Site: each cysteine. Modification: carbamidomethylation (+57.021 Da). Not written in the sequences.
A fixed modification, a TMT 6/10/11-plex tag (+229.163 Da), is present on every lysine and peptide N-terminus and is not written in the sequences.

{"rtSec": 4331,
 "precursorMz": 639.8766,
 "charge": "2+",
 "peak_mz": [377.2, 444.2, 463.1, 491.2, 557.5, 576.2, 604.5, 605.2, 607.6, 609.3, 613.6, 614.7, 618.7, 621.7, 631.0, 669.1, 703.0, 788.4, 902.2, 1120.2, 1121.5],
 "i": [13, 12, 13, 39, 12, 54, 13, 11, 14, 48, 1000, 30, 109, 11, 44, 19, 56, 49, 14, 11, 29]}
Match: FNPDLSK - highly likely, 90%
Modified residues: only the fixed ones; Calculated monoisotopic mass: 1277.7385 Da; Precursor mass error: +0.1 ppm; Backbone bonds with an ion: 2 of 6; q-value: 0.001; Taxon: Mus musculus; Neutral mass: 1277.739 Da; Stretches of unproven order: F1-N2, P3-D4, L5-K7
Ions assigned:
ion	m/z
b(2)	491.2
y(3)	576.2
b(4)	703.0

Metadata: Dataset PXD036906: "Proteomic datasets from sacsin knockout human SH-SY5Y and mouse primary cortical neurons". Organism: Mus musculus. The proteins were cleaved with trypsin. Fragmentation was carried out by CID. Fragment tolerance: 0.5 m/z.